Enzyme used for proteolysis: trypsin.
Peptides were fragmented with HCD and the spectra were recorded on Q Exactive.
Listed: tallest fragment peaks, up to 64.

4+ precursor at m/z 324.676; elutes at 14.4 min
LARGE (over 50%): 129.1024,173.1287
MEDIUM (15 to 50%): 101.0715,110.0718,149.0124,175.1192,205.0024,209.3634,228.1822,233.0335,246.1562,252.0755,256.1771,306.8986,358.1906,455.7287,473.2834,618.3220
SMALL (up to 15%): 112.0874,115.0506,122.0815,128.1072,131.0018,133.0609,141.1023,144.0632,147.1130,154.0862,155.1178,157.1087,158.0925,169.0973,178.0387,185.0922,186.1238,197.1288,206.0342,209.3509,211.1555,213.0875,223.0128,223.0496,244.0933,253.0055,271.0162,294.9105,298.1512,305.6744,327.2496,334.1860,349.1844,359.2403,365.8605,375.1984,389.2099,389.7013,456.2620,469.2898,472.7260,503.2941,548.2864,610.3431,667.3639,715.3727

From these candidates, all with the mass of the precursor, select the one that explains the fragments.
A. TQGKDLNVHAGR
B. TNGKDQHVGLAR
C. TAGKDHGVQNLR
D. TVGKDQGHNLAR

D

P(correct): 0.99
Labelled peaks:
175.1192: y1 +R
246.1562: y2 +A
359.2403: y3 +L
473.2834: y4 +N
610.3431: y5 +H
305.6744: y5++
667.3639: y6 +G
334.1860: y6++
455.7287: y8++ +DQ
548.2864: y10++ +GK
365.8605: y10+++
157.1087: y1-H2O
158.0925: y1-NH3
456.2620: y4-NH3
389.7013: y7-NH3++
173.1287: a2
101.0715: Q immonium
110.0718: H immonium
112.0874: R-NH3 immonium